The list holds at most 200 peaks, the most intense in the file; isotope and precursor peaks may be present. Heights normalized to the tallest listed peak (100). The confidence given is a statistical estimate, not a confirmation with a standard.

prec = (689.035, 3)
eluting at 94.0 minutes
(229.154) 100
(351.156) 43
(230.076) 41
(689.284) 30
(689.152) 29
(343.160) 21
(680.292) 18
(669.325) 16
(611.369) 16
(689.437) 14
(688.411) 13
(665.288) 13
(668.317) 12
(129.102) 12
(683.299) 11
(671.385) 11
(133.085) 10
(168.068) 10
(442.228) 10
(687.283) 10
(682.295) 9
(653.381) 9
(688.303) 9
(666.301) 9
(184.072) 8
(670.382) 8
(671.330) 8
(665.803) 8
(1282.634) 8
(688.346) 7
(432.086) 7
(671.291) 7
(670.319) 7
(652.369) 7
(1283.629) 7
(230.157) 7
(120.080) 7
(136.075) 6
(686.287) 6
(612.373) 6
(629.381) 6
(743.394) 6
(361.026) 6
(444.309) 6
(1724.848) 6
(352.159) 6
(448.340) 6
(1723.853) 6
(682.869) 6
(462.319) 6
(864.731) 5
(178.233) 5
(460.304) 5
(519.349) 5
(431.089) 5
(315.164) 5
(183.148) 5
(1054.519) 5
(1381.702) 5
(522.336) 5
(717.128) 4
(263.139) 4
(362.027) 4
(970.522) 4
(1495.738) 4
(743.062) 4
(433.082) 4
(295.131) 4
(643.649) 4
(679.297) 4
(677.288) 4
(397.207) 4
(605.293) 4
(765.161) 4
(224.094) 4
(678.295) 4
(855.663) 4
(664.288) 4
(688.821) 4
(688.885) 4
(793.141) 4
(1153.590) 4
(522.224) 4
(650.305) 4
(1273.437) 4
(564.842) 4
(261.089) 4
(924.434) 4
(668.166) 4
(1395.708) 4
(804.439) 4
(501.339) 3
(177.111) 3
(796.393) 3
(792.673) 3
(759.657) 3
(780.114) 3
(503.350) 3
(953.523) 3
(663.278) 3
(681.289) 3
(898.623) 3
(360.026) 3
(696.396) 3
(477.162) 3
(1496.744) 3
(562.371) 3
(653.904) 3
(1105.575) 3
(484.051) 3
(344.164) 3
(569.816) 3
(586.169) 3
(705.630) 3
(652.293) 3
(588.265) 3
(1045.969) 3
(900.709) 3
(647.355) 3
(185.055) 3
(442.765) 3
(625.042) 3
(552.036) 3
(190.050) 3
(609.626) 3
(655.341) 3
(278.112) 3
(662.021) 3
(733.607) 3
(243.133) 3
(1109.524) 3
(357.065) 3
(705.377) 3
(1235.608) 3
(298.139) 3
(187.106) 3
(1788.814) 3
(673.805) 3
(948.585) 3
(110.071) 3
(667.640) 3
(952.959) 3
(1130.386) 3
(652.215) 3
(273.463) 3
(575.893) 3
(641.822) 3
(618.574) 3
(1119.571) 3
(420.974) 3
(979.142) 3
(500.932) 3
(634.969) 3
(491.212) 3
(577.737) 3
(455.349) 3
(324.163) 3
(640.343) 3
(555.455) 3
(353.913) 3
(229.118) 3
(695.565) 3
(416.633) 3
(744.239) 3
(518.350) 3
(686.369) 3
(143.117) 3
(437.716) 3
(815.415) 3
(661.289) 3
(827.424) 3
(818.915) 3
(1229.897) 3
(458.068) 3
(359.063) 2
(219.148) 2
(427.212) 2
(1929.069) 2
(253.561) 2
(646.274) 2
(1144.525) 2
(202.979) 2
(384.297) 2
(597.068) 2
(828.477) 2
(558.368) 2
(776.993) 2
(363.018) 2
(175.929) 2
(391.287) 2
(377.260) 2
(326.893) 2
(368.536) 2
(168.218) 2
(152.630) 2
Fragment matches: 229.154 y2 +PL; 230.076 b2 +DN; 343.160 b3 +L; 442.228 b4 +V; 605.293 b5 +Y; 1495.738 b13; 1723.853 b15 +VE; 953.523 y9-H2O; 588.265 b5-NH3; 315.164 a3; 136.075 immonium Y; 230.157 y2 13C; 344.164 b3 13C; 1496.744 b13 13C; 1724.848 b15 13C
Best hit: DNLVYVYNLGTKDVEIPL, 90%
Chemical formula: C95H149N21O30 | Calculated mass: 2064.0779 Da | Explained intensity: 20% | Backbone bonds with an ion: 7 of 17 | Taxon: Homo sapiens

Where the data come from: The sample originates from Homo sapiens. Recorded for this sample: material: tumor tissue; clinical group: clear cell renal cell carcinoma; extract: HLA class II peptides (Tü39 and L243 immunoprecipitation). No protease was added before measurement. Instrument: LTQ Orbitrap; fragmentation: HCD.